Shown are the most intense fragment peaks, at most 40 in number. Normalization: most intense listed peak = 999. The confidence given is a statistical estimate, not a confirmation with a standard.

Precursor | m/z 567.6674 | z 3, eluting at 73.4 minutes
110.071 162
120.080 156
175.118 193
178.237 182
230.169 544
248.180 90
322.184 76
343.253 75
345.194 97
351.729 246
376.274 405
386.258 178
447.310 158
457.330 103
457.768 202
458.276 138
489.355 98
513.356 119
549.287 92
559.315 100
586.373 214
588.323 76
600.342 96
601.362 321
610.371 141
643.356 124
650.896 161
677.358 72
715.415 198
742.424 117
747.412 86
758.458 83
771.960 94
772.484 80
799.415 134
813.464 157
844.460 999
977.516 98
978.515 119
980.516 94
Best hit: TGLEVK(+229.16)PFITNPR
Probability correct: 0.99
Formula: C75[13C]4H130N19[15N]O21 | Monoisotopic mass: 1699.9824 Da | Mass error: -1.2 ppm | Intensity explained: 45% | Cleavages seen: 8 of 12 | Source protein: Aspartoacylase (ASPA, A0ABI7ZW34) | Location: 44-56 | Measured neutral mass: 1699.980 Da | Residues the ladder does not order: T1-G2, L3-E4, I9-N11
Labelled peaks:
120.080: imm F
175.118: y1
230.169: intact tag
586.373: int. EVK(+229.16)
600.342: y5
601.362: y8^2
650.896: y9^2
715.415: b11^2
747.412: y6
771.960: y11^2
844.460: y7

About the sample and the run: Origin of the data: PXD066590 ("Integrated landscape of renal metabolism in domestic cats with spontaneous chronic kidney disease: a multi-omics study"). The sample was taken from Felis catus. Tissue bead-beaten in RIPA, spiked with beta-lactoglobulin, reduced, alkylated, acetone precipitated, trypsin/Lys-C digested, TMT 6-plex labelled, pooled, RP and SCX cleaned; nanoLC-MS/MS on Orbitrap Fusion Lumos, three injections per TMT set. The sample: material: kidney cortex. The proteins underwent trypsin digestion. Data were collected on Orbitrap Fusion Lumos.